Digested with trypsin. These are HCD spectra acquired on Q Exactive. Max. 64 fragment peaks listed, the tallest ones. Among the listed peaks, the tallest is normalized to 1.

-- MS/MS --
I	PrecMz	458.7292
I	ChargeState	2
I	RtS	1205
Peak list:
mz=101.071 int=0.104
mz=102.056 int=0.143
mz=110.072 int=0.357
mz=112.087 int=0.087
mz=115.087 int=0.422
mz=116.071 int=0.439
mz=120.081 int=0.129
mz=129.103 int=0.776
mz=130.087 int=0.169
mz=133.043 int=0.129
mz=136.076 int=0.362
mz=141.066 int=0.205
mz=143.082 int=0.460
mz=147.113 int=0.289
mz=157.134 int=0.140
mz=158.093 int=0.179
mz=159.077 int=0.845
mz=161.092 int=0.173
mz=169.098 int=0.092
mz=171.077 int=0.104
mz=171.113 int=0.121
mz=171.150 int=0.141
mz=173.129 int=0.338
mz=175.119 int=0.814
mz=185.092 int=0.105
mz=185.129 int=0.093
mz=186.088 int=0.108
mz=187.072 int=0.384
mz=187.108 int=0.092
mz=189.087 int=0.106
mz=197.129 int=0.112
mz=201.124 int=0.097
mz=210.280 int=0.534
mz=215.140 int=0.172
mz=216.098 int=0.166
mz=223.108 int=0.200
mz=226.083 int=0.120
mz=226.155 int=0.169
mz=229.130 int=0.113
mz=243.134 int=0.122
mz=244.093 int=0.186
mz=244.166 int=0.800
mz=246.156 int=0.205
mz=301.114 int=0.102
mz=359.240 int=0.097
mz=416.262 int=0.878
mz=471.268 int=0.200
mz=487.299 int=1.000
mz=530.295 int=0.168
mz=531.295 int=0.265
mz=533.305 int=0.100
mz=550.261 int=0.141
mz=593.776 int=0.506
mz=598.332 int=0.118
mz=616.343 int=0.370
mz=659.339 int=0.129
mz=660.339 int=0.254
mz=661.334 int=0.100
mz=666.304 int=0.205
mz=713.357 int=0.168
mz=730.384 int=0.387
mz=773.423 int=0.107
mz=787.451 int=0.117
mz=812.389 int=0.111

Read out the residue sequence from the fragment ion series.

Precursor m/z 458.7292, charge 2+, neutral mass 915.444 Da.

The y-ion series, read from the C-terminus, with a start of 19.018 (water plus a proton):
y1 175.119: +156.101 = R
y2 246.156: +71.037 = A
y3 359.240: +113.084 = L/I
y4 416.262: +57.022 = G
y5 487.299: +71.037 = A
y6 616.343: +129.044 = E
y7 730.384: +114.041 = N
Gap between the last y ion and the whole peptide (MH+): 186.07 = a gap that may be W, or A + D, or E + G (this step gives no order)

Beginning at a proton (1.007), read the b ions from the N-terminus:
b 187.072: +186.065 = a gap that may be W, or A + D, or E + G (this step gives no order)
b 301.114: +114.042 = N

From these steps alone: [gap 186.065]NEAGLAR. L = Leu or Ile.

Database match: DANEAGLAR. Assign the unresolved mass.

- DA: calculated 186.064, observed 186.065
Peptide mass: 915.441 Da (calculated).

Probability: 0.99
Peaks accounted for: y1 +R 175.12, y2 +A 246.16, y3 +L 359.24, y4 +G 416.26, y5 +A 487.30, y6 +E 616.34, y7 +N 730.38, b2 +DA 187.07, b3 +N 301.11, y1-NH3 158.09, y2-NH3 229.13, y6-H2O 598.33, y7-NH3 713.36, a2 159.08, E immonium 102.06, R-NH3 immonium 112.09